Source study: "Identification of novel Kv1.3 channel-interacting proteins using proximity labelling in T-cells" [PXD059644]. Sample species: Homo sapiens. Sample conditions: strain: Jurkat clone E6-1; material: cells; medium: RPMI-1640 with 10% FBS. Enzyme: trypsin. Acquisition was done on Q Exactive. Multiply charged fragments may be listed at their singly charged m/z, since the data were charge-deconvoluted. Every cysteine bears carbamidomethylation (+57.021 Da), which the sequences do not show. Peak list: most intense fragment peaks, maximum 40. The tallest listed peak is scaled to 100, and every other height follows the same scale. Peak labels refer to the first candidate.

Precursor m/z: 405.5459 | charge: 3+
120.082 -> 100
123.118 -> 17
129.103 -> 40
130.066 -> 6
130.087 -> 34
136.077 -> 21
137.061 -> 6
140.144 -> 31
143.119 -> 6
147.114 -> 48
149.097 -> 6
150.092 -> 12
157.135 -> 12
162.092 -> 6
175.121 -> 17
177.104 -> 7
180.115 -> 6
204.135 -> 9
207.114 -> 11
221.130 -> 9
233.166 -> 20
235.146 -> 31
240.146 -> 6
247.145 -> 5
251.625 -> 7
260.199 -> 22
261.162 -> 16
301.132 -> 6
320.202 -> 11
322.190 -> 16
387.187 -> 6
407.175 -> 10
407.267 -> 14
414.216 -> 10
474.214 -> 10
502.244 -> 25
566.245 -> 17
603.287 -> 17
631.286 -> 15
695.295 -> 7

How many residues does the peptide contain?
9 residues long.

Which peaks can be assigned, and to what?
y1 +K 147.11; y2 +L 260.20; y3 +F 407.27; y3^2+ 204.14; b4 566.25; b5 +E 695.30; y1-H2O 129.10; y1-NH3 130.09; b2-CH4SO 240.15; b4-CH4SO 502.24; b5-CH4SO 631.29; immonium F 120.08

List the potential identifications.
M(+15.99)RFDEIFLK
ID confidence: 0.99

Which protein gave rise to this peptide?
Epidermal growth factor receptor substrate 15-like 1 (EPS15L1, Q9UBC2), residues 277 to 285.

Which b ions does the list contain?
b4 and b5.

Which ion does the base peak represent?
The signal at m/z 120.082 corresponds to immonium F, namely the immonium ion of phenylalanine.